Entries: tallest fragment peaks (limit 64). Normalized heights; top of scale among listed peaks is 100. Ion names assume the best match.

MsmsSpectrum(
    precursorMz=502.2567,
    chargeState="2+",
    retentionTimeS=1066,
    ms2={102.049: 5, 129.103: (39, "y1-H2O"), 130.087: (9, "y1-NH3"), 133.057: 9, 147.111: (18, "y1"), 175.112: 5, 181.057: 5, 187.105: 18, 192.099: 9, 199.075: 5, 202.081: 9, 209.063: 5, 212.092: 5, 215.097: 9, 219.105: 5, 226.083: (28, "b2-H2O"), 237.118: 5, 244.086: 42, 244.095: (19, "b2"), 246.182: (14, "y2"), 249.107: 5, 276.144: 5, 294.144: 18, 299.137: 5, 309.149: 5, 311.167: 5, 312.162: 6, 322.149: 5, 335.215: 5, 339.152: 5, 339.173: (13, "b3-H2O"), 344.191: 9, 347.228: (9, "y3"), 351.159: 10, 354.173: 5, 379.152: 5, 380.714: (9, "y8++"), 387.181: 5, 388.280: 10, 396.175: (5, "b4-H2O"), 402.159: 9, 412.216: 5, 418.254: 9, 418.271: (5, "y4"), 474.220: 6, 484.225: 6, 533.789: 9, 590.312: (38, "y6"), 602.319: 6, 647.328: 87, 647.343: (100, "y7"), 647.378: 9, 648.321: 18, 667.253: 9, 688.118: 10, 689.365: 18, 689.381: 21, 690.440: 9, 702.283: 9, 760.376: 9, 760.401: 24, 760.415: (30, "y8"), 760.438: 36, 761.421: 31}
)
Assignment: ENLGGDATVK
Assignment confidence: almost certain, 99%
Not ruled out: none
Error: +0.7 ppm
Explained intensity: 37%
Backbone bonds with an ion: 7 of 9
Order not shown by the fragments: E1-N2, G5-D6

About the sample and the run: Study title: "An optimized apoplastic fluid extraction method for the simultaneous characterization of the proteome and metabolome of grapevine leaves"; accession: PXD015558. Sample organism: Vitis vinifera. Conditions of this sample: material: leaf apoplastic fluid; extract: apoplastic proteins, methanol/ammonium acetate precipitated, in-gel trypsin digest. Digestion of the proteins employed trypsin. The experiment used TripleTOF 6600 as its mass spectrometer.